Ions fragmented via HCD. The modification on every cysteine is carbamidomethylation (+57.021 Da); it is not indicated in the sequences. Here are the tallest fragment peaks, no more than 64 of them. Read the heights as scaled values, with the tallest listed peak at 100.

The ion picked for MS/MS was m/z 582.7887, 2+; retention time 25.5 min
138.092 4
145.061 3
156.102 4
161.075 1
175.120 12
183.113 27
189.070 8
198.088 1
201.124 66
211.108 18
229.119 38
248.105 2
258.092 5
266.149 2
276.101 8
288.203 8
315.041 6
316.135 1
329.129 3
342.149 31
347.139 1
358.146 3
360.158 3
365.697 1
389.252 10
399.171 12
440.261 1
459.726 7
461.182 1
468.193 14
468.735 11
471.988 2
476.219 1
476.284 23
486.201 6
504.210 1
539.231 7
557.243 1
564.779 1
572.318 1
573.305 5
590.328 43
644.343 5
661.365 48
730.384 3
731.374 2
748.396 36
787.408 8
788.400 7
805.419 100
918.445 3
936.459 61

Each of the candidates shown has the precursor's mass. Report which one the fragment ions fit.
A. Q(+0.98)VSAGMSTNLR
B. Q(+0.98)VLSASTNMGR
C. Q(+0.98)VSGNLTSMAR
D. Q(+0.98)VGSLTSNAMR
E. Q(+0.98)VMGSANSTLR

E, sequence Q(+0.98)VMGSANSTLR. Matched b and y ions per candidate: 6 for A, 4 for B, 4 for C, 4 for D and 13 for E.

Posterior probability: 0.99
Fragment assignments: 175.120 [y1] | 288.203 [y2] | 389.252 [y3] | 476.284 [y4] | 590.328 [y5] | 661.365 [y6] | 748.396 [y7] | 805.419 [y8] | 936.459 [y9] | 468.735 [y9^2+] | 229.119 [b2] | 360.158 [b3] | 504.210 [b5] | 572.318 [y5-18] | 573.305 [y5-17] | 644.343 [y6-17] | 730.384 [y7-18] | 731.374 [y7-17] | 365.697 [y7-18^2+] | 787.408 [y8-18] | 918.445 [y9-18] | 459.726 [y9-18^2+] | 211.108 [b2-18] | 342.149 [b3-18] | 399.171 [b4-18] | 486.201 [b5-18] | 557.243 [b6-18] | 201.124 [a2] | 476.219 [a5] | 145.061 [int GS] | 161.075 [int MG-28] | 189.070 [int MG] | 258.092 [int MGS-18] | 276.101 [int MGS] | 347.139 [int MGSA]